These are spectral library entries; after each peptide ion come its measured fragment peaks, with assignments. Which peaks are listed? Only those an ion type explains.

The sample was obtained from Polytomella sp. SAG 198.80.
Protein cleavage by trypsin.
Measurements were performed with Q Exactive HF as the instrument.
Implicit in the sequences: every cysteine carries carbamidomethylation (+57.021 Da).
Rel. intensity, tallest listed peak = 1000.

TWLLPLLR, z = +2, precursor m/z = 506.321
159.092|19 (imm W)
175.119|33 (y1)
183.151|12 (int LP-CO)
211.145|20 (int LP)
260.138|104 (a2)
271.177|13 (y2-NH3)
288.134|94 (b2)
401.221|26 (b3)
481.313|89 (y4-NH3)
498.339|340 (y4)
611.423|166 (y5)
724.506|1000 (y6)
Assignment confidence: 0.99

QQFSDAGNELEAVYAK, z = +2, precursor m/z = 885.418
101.071|16 (a1)
120.081|108 (imm F)
130.086|17 (y1-NH3)
136.075|42 (imm Y)
147.112|64 (y1)
200.139|17 (y2-H2O)
207.112|46 (int FS-CO)
218.149|113 (y2)
229.128|17 (a2)
235.107|44 (int FS)
239.113|139 (b2-H2O)
240.097|229 (b2-NH3)
243.134|21 (int EL)
244.092|20 (int NE)
257.123|131 (b2)
274.102|19 (int SDA)
282.144|11 (int EAV-H2O)
300.156|16 (int EAV)
301.115|23 (int GNE)
314.171|35 (int LEA)
332.124|58 (int FSD-H2O)
334.175|32 (int AVY)
350.133|53 (int FSD)
357.174|19 (int NEL)
372.150|36 (int AGNE)
381.212|448 (y3)
387.163|240 (b3-NH3)
404.191|42 (b3)
474.195|73 (b4-NH3)
480.279|284 (y4)
551.317|314 (y5)
588.239|260 (b5-H2O)
659.274|92 (b6-H2O)
662.342|47 (y6-H2O)
680.357|370 (y6)
716.296|43 (b7-H2O)
793.443|375 (y7)
830.346|191 (b8-H2O)
876.412|346 (p-H2O(2+))
922.482|196 (y8)
959.378|584 (b9-H2O)
1036.526|115 (y9)
1093.550|1000 (y10)
1164.580|744 (y11)
1201.502|400 (b11-H2O)
1272.541|724 (b12-H2O)
1279.602|570 (y12)
1366.643|969 (y13)
1371.603|460 (b13-H2O)
1513.704|757 (y14)
Assignment confidence: 0.99

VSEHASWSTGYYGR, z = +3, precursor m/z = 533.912
110.072|32 (imm H)
136.076|164 (imm Y)
159.092|50 (imm W)
175.119|46 (y1)
232.141|39 (y2)
354.140|51 (int SEH)
378.178|58 (y3-NH3)
395.205|287 (y3)
425.177|53 (int SEHA)
453.207|66 (b4)
496.249|43 (a5)
524.246|128 (b5)
558.268|342 (y4)
593.267|96 (b6-H2O)
603.271|51 (b11(2+))
611.277|206 (b6)
615.288|1000 (y5)
716.334|410 (y6)
803.363|174 (y7)
Assignment confidence: 0.99

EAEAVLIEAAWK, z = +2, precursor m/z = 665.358
102.055|35 (a1)
129.103|55 (y1-H2O)
147.113|51 (y1)
159.091|43 (imm W)
173.092|66 (a2)
183.077|85 (b2-H2O)
201.087|181 (b2)
312.118|291 (b3-H2O)
330.128|83 (b3)
333.193|268 (y2)
383.155|279 (b4-H2O)
401.168|90 (b4)
404.231|129 (y3)
475.267|244 (y4)
482.222|56 (b5-H2O)
604.309|352 (y5)
830.477|1000 (y7)
1000.585|196 (y9)
Assignment confidence: 0.99

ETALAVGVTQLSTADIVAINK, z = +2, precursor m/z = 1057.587
129.102|26 (y1-H2O)
147.113|16 (y1)
173.093|16 (int TA)
185.128|20 (int AL)
213.088|17 (b2-H2O)
228.134|19 (int IN)
230.113|18 (int TQ)
242.148|17 (int QL)
244.124|32 (y2-NH3)
261.156|45 (y2)
284.124|70 (b3-H2O)
286.175|21 (int TAL)
300.157|18 (int ADI)
302.135|76 (b3)
357.215|42 (y3-NH3)
374.237|50 (y3)
397.206|59 (b4-H2O)
399.225|42 (int ADIV)
415.220|37 (b4)
445.276|105 (y4)
468.243|85 (b5-H2O)
486.254|87 (b5)
544.342|112 (y5)
567.309|79 (b6-H2O)
1031.572|285 (y10)
1144.646|184 (y11)
1373.741|363 (y13)
1529.834|1000 (y15)
Assignment confidence: 0.99